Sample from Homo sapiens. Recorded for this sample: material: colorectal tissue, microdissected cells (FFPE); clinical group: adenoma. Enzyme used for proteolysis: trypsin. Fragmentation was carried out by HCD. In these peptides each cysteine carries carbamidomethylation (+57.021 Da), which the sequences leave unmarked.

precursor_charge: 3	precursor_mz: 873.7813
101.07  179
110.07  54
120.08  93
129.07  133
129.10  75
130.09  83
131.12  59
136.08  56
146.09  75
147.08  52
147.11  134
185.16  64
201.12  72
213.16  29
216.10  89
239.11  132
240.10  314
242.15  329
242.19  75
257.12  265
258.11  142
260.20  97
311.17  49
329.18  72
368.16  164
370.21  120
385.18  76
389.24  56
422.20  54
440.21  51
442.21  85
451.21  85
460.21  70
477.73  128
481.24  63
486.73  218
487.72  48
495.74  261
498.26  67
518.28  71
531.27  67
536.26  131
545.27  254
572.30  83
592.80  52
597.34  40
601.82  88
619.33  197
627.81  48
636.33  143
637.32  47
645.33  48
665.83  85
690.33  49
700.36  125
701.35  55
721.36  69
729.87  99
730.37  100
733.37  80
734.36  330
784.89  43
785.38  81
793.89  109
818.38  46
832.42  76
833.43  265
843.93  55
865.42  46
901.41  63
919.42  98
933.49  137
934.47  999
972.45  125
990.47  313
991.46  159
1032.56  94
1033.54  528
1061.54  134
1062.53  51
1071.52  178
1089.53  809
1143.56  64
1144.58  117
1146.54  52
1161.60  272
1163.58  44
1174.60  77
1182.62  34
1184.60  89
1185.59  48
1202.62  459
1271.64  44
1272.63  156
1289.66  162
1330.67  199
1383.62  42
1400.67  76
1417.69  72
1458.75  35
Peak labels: [(147.11, "y1"), (260.20, "y2"), (389.24, "y3"), (518.28, "y4"), (619.33, "y5"), (734.36, "y6"), (833.43, "y7"), (934.47, "y8"), (1033.54, "y9"), (1161.60, "y10"), (1289.66, "y11"), (645.33, "y11^2"), (258.11, "b2"), (690.33, "b5"), (818.38, "b6"), (919.42, "b7"), (460.21, "b7^2"), (990.47, "b8"), (495.74, "b8^2"), (1089.53, "b9"), (545.27, "b9^2"), (1202.62, "b10"), (601.82, "b10^2"), (1330.67, "b11"), (665.83, "b11^2"), (1458.75, "b12"), (729.87, "b12^2"), (793.89, "b13^2"), (129.10, "y1-H2O"), (130.09, "y1-NH3"), (242.19, "y2-H2O"), (1144.58, "y10-NH3"), (572.30, "y10-H2O^2"), (1271.64, "y11-H2O"), (1272.63, "y11-NH3"), (636.33, "y11-H2O^2"), (700.36, "y12-H2O^2"), (240.10, "b2-H2O"), (901.41, "b7-H2O"), (451.21, "b7-H2O^2"), (972.45, "b8-H2O"), (486.73, "b8-H2O^2"), (1071.52, "b9-H2O"), (536.26, "b9-H2O^2"), (1184.60, "b10-H2O"), (1185.59, "b10-NH3"), (592.80, "b10-H2O^2"), (721.36, "b12-NH3^2"), (784.89, "b13-H2O^2"), (785.38, "b13-NH3^2"), (1061.54, "a9"), (185.16, "internal VL-CO"), (201.12, "internal VT"), (213.16, "internal VL"), (242.15, "internal LQ"), (257.12, "internal QQ"), (311.17, "internal QVT-H2O"), (329.18, "internal QVT"), (370.21, "internal LQQ"), (385.18, "internal QQQ"), (498.26, "internal LQQQ"), (101.07, "Q immonium"), (120.08, "F immonium"), (730.37, "b12^2+i")]
Likeliest peptide: EQFERQTAVLQQQVTVN[Deamidated]TEELK
Confidence: confident, 99%
Not ruled out: none
Formula: C112H183N31O41
Backbone bonds with an ion: 18 of 21
From protein: Keratin, type I cytoskeletal 20 (KRT20, P35900)